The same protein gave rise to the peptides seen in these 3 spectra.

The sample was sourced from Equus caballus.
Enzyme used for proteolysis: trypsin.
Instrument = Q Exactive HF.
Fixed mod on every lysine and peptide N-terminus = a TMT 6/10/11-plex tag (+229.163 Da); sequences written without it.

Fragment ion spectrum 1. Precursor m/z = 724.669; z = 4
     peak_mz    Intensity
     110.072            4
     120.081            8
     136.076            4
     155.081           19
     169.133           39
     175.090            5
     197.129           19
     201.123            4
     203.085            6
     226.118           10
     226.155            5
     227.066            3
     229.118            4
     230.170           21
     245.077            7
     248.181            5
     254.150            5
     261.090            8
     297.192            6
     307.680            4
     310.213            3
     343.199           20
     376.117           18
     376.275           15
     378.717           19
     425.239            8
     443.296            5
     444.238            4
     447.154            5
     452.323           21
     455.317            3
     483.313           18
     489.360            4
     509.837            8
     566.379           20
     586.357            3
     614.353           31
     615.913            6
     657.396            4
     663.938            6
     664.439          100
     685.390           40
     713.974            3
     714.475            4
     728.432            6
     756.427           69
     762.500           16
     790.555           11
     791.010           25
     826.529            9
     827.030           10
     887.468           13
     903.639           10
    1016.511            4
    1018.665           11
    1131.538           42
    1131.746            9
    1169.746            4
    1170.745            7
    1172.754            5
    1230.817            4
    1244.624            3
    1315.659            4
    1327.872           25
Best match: GPVMAAMEDLAGPVPVLDLGKK, probability 99%
Peak annotations:
int. GP	155.081
int. PV-CO	169.133
int. MA-CO	175.090
int. PV	197.129
int. DL-CO	201.123
int. MA	203.085
int. AGP	226.118
int. ED-H2O	227.066
int. DL	229.118
cleaved tag	230.170
int. ED	245.077
int. GPV	254.150
int. ME	261.090
int. PVL	310.213
int. MED	376.117
y1	376.275
int. PVLD	425.239
y8³⁺	443.296
int. AMED	447.154
y4²⁺	452.323
a3	455.317
b3	483.313
y5²⁺	509.837
y6²⁺	566.379
a4	586.357
b4	614.353
y7²⁺	615.913
a5	657.396
y8²⁺	664.439
b5	685.390
y9²⁺	713.974
y9²⁺ 13C	714.475
a6	728.432
b6	756.427
y10²⁺	762.500
y3	790.555
y11²⁺	791.010
y12²⁺	826.529
y12²⁺ 13C	827.030
b7	887.468
y4	903.639
b8	1016.511
y5	1018.665
b9	1131.538
y6	1131.746
y7	1230.817
b10	1244.624
b11	1315.659
y8	1327.872

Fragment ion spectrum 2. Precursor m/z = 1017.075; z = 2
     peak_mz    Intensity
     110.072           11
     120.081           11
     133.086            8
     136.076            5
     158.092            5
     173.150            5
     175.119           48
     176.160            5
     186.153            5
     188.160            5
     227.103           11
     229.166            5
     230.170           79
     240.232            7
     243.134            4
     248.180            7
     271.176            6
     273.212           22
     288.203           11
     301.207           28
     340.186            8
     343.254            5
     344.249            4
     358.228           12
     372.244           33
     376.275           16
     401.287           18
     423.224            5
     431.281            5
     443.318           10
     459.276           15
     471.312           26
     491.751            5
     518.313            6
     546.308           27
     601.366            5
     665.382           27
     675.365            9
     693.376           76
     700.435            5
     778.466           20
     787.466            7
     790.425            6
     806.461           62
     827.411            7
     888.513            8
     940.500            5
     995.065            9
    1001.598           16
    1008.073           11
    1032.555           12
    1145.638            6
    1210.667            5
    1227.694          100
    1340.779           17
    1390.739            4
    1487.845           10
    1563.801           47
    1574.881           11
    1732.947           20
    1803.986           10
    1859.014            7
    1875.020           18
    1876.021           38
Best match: AGTSFIPELTSGLELLR, probability 99%
Peak annotations:
immonium F	120.081
y1-NH3	158.092
y1	175.119
int. PE	227.103
cleaved tag	230.170
int. EL	243.134
y2-NH3	271.176
a1	273.212
y2	288.203
b1	301.207
int. IPE	340.186
b2	358.228
y3	401.287
a3	431.281
b3	459.276
a4	518.313
b4	546.308
a5	665.382
b5-H2O	675.365
b5	693.376
y6	700.435
a6	778.466
y7	787.466
b6	806.461
y8	888.513
y9	1001.598
p-H2O²⁺	1008.073
b8	1032.555
b9	1145.638
y11-NH3	1210.667
y11	1227.694
y12	1340.779
b12	1390.739
y13	1487.845
y14	1574.881
y16	1732.947

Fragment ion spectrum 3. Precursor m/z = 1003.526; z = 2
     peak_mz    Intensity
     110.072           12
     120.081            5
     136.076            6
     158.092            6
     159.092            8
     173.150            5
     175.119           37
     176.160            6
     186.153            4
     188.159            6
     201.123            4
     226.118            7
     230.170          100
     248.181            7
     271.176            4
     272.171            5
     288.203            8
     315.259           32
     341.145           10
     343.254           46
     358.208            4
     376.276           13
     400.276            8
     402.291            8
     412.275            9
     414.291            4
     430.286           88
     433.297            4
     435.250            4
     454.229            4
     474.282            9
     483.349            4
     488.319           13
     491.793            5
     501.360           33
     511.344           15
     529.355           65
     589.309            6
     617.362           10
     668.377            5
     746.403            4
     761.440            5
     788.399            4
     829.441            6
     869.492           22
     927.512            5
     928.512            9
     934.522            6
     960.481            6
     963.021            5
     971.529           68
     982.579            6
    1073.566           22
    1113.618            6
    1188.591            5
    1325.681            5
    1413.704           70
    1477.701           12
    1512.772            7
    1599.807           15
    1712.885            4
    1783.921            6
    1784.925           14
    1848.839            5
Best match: LSVPQDLMM[Oxidation]EELSLR, probability 90%; or LSVPQDLM[Oxidation]MEELSLR, probability 10%
The site of the modification is ambiguous.
Peak annotations for the leading candidate:
y1-NH3	158.092
y1	175.119
int. LS	201.123
int. PQ	226.118
cleaved tag	230.170
y2-NH3	271.176
y2	288.203
a1	315.259
int. PQD	341.145
b1	343.254
y3-NH3	358.208
a2	402.291
b2-H2O	412.275
b2	430.286
int. PQDL	454.229
y4	488.319
a3	501.360
b3-H2O	511.344
b3	529.355
y5	617.362
y6	746.403
y7-CH4SO	829.441
b6	869.492
y8-CH4SO	960.481
p-CH4SO²⁺	971.529
b7	982.579
y9-CH4SO	1073.566
b8	1113.618
y10-CH4SO	1188.591
b10-CH4SO	1325.681
y12-CH4SO	1413.704
y12	1477.701
y13-CH4SO	1512.772
y14-CH4SO	1599.807

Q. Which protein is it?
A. Myozenin 3 (MYOZ3, F7CA91).

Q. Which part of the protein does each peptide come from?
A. GPVMAAMEDLAGPVPVLDLGKK (8-29), LSVPQDLMMEELSLR (30-44), AGTSFIPELTSGLELLR (237-253).

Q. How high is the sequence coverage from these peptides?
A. Coverage 20% (54/275 residues).